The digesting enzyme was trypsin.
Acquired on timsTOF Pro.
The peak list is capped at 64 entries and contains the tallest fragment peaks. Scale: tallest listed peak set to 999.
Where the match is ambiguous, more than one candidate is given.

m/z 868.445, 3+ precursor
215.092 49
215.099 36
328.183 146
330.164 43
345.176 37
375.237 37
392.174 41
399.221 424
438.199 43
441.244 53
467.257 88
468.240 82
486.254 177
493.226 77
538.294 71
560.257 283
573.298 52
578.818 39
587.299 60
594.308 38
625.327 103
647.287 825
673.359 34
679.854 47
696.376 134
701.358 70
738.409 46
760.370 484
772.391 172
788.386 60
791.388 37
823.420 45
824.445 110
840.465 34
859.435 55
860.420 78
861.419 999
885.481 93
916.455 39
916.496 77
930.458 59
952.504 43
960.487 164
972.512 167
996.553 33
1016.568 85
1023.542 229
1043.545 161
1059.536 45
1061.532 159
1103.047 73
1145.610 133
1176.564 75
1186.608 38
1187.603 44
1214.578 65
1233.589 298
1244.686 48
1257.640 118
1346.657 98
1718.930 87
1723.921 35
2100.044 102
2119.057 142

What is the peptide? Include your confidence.
DVIASPLQQAYAIGDTVTLSC[Carbamidomethyl]PAGR
Conf.: 99%

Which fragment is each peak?
b2	215.099
b3	328.183
b4	399.221
internal-LQQA	441.244
internal-PLQQ	467.257
b5-H2O	468.240
b5	486.254
internal-PLQQA	538.294
y5	560.257
y6	647.287
internal-PLQQAY	701.358
y7	760.370
b8	824.445
y8	861.419
b9	952.504
y9	960.487
b10	1023.542
y20++	1059.536
y10	1061.532
y21++	1103.047
y11	1176.564
b11	1186.608
b11 iso1	1187.603
y12	1233.589
b12	1257.640
y13	1346.657
y20-H2O	2100.044

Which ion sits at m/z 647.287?
For m/z 647.287, the assignment is y6: the last 6 residues (SCPAGR), charge 1+.